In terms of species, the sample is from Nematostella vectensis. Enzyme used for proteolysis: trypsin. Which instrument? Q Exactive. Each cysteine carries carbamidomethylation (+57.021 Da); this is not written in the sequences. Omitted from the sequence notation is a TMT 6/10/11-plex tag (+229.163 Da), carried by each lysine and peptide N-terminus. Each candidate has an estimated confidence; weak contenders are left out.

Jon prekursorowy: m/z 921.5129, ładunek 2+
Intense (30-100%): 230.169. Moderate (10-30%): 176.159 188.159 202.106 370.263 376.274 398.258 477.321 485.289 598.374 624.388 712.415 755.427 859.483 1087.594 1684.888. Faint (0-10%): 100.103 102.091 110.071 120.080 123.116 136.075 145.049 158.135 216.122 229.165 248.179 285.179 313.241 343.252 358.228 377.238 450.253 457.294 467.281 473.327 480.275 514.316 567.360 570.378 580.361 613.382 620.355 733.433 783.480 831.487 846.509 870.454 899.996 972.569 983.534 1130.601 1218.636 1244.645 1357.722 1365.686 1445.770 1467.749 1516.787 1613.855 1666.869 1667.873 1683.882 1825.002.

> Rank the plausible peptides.
PASINFIDMFTK
Est. probability: 99%
Competing matches: none found

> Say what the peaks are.
120.080 is F immonium, 230.169 is intact tag, 370.263 is a2, 376.274 is y1, 398.258 is b2, 457.294 is a3, 467.281 is b3-H2O, 477.321 is y2, 485.289 is b3, 570.378 is a4, 580.361 is b4-H2O, 598.374 is b4, 624.388 is y3, 712.415 is b5, 755.427 is y4, 831.487 is a6, 859.483 is b6, 870.454 is y5, 972.569 is b7, 983.534 is y6, 1087.594 is b8, 1130.601 is y7, 1218.636 is b9, 1244.645 is y8, 1357.722 is y9

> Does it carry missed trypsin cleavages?
Count: 0.

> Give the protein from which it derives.
BRO1 domain-containing protein (NEMVEDRAFT_v1g181204, A7RRP2), residues 346 to 357.

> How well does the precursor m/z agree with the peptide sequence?
Expected m/z 921.5154; deviation -2.7 ppm.